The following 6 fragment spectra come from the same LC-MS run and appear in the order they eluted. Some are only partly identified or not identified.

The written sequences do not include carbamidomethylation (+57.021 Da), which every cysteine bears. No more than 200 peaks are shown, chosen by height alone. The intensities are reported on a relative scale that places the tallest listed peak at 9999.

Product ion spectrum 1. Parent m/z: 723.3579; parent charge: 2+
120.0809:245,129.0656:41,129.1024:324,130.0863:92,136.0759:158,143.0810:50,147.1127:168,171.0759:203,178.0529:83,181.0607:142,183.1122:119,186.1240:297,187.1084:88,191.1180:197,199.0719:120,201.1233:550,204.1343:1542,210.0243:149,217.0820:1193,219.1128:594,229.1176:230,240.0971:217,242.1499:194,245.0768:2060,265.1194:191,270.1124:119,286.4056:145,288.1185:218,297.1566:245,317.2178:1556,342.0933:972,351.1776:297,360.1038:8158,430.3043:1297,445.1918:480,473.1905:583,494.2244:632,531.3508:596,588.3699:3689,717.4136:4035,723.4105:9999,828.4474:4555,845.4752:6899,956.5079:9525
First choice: DEDLQQEGTLLGK [99%]
Mods: none; Monoisotopic mass: 1444.7046 Da; Share of listed intensity explained: 78%; Backbone bonds with an ion: 11 of 12; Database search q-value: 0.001
Assignments: 147.1127 [y1 +K] | 204.1343 [y2 +G] | 317.2178 [y3 +L] | 430.3043 [y4 +L] | 531.3508 [y5 +T] | 588.3699 [y6 +G] | 717.4136 [y7 +E] | 845.4752 [y8 +Q] | 245.0768 [b2 +DE] | 360.1038 [b3 +D] | 473.1905 [b4 +L] | 129.1024 [y1-H2O] | 130.0863 [y1-NH3] | 186.1240 [y2-H2O] | 187.1084 [y2-NH3] | 828.4474 [y8-NH3] | 956.5079 [y9-NH3] | 342.0933 [b3-H2O] | 217.0820 [a2] | 445.1918 [a4] | 201.1233 [internal DL-CO] | 229.1176 [internal DL] | 242.1499 [internal LQ] | 288.1185 [internal EGT]

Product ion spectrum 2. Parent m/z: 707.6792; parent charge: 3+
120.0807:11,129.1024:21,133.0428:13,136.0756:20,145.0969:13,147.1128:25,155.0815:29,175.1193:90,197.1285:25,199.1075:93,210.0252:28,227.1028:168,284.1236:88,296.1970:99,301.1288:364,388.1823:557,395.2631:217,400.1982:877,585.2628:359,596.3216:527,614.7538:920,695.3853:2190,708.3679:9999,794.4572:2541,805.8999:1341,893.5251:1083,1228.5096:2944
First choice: YHVPVVVVPEGSASDTHEQA [90%]
Mods: none; Monoisotopic mass: 2120.0174 Da; Share of listed intensity explained: 51%; Backbone bonds with an ion: 7 of 19; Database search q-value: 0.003
Assignments: 585.2628 [y5] | 1228.5096 [y12] | 614.7538 [y12^2] | 301.1288 [b2 +YH] | 400.1982 [b3 +V] | 596.3216 [b5 +PV] | 695.3853 [b6 +V] | 794.4572 [b7 +V] | 893.5251 [b8 +V] | 197.1285 [internal VP] | 199.1075 [internal PE-CO] | 227.1028 [internal PE] | 284.1236 [internal PEG] | 296.1970 [internal VPV] | 395.2631 [internal VPVV] | 136.0756 [immonium Y]

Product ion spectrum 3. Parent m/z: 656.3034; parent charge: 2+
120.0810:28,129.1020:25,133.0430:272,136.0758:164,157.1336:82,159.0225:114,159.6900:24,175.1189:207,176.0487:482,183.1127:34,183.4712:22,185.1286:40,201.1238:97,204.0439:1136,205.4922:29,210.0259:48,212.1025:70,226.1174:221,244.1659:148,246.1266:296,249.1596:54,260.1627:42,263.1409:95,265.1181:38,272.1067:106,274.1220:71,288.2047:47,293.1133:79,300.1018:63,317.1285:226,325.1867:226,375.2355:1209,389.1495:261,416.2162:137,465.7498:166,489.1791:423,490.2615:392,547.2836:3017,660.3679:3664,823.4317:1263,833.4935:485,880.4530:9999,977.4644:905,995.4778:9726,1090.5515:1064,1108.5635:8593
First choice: [+43.0058]-CLDGYIGDSIR [90%]
Mods: carbamylation on the N-terminus; Monoisotopic mass: 1310.5925 Da; Share of listed intensity explained: 94%; Backbone bonds with an ion: 10 of 10; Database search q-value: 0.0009
Assignments: 175.1189 [y1 +R] | 288.2047 [y2 +I] | 375.2355 [y3 +S] | 490.2615 [y4 +D] | 547.2836 [y5 +G] | 660.3679 [y6 +I] | 823.4317 [y7 +Y] | 880.4530 [y8 +G] | 995.4778 [y9 +D] | 1108.5635 [y10 +L] | 204.0439 [b1 +[+43.0058]-C] | 317.1285 [b2 +L] | 489.1791 [b4 +DG] | 977.4644 [y9-H2O] | 1090.5515 [y10-H2O] | 176.0487 [a1] | 183.1127 [internal SI-H2O] | 201.1238 [internal SI] | 133.0430 [immonium C(cam)] | 136.0758 [immonium Y]

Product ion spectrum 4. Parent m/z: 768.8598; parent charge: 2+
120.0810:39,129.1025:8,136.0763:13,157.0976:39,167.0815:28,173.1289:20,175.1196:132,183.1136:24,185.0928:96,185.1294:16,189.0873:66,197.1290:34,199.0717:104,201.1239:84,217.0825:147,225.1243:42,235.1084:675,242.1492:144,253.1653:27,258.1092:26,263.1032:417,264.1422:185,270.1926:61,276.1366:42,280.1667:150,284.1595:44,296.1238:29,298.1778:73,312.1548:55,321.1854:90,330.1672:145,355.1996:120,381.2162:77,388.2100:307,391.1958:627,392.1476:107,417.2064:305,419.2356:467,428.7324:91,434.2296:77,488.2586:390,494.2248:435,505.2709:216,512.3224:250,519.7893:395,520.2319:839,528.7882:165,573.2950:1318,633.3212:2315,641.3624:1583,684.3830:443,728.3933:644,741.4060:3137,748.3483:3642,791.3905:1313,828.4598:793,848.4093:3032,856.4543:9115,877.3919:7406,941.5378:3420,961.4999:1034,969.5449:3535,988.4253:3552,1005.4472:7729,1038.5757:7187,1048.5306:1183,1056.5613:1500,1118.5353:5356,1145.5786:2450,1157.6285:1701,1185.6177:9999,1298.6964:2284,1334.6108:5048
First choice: DFEPSLGP[+15.9949]VCPFR [35%]
Assignments: 175.1196 [y1 +R] | 419.2356 [y3 +PF] | 791.3905 [y6 +P[+15.9949]VC] | 848.4093 [y7 +G] | 961.4999 [y8 +L] | 1048.5306 [y9 +S] | 1145.5786 [y10 +P] | 573.2950 [y10^2] | 263.1032 [b2 +DF] | 392.1476 [b3 +E] | 235.1084 [a2] | 120.0810 [immonium F]

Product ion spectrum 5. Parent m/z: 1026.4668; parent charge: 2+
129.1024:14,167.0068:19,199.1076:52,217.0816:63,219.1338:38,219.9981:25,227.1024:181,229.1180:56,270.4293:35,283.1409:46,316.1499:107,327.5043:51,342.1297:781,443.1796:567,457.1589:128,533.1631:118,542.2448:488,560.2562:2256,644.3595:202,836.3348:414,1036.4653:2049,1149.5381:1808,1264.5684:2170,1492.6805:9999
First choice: KGEFSGDDSLLDLDPEDTV [90%]
Mods: none; Monoisotopic mass: 2050.9219 Da; Share of listed intensity explained: 98%; Backbone bonds with an ion: 6 of 18; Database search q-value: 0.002
Assignments: 219.1338 [y2 +TV] | 560.2562 [y5 +PED] | 836.3348 [b8] | 1036.4653 [b10 +SL] | 1149.5381 [b11 +L] | 1264.5684 [b12 +D] | 1492.6805 [b14 +LD] | 316.1499 [y3-H2O] | 542.2448 [y5-H2O] | 199.1076 [internal PE-CO] | 217.0816 [internal DT] | 227.1024 [internal PE] | 229.1180 [internal LD] | 342.1297 [internal DPE] | 443.1796 [internal PEDT] | 457.1589 [internal DPED]

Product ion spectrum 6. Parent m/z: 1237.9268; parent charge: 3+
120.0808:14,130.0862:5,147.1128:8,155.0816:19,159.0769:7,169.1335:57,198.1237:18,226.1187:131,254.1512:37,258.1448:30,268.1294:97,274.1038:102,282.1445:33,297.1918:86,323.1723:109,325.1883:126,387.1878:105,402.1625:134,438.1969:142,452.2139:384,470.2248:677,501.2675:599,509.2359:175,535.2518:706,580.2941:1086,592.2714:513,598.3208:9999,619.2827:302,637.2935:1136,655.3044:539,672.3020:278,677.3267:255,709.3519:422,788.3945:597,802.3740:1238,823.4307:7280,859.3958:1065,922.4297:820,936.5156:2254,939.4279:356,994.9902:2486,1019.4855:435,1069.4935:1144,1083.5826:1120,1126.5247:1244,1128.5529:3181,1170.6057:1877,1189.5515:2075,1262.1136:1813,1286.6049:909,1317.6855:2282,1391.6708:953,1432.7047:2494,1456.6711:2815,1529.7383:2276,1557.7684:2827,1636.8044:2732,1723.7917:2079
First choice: TGDAGPVGPP[+15.9949]GPP[+15.9949]GPP[+15.9949]GP[+15.9949]PGPPSAGFDFSFLPQPPQEK [35%] / TGDAGPVGP[+15.9949]PGPP[+15.9949]GPP[+15.9949]GPP[+15.9949]GPPSAGFDFSFLPQPPQEK [35%]
Assignments, taking the likeliest candidate: 147.1128 [y1 +K] | 501.2675 [y4 +PQE] | 598.3208 [y5 +P] | 823.4307 [y7 +PQ] | 936.5156 [y8 +L] | 1083.5826 [y9 +F] | 1317.6855 [y11 +FS] | 1432.7047 [y12 +D] | 1636.8044 [y14 +GF] | 994.9902 [y18^2] | 1128.5529 [y21^2 +P[+15.9949]PG] | 1262.1136 [y24^2 +PP[+15.9949]G] | 159.0769 [b2 +TG] | 274.1038 [b3 +D] | 402.1625 [b5 +AG] | 655.3044 [b8 +PVG] | 922.4297 [b11 +PP[+15.9949]G] | 1019.4855 [b12 +P] | 1189.5515 [b14 +P[+15.9949]G] | 1286.6049 [b15 +P] | 1456.6711 [b17 +P[+15.9949]G] | 1723.7917 [b20 +P[+15.9949]PG] | 130.0862 [y1-NH3] | 258.1448 [y2-H2O] | 387.1878 [y3-NH3] | 709.3519 [y6-NH3] | 637.2935 [b8-H2O] | 155.0816 [internal GP] | 198.1237 [internal PQ-CO] | 226.1187 [internal PQ] | 254.1512 [internal GPV] | 268.1294 [internal GPP[+15.9949]] | 282.1445 [internal PPS] | 323.1723 [internal PQP] | 325.1883 [internal AGPV] | 438.1969 [internal P[+15.9949]GPP[+15.9949]G] | 452.2139 [internal PPQE] | 535.2518 [internal PP[+15.9949]GPP[+15.9949]G] | 677.3267 [internal PQPPQE] | 120.0808 [immonium F]

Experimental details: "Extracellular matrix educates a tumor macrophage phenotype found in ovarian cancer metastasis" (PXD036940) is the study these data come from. The material is from Homo sapiens. Sample conditions: clinical group: ovarian cancer metastasis; extract: ECM enrichment, urea solubilization, trypsin digest. Proteins were cut into peptides with trypsin. For these measurements the instrument was Q Exactive.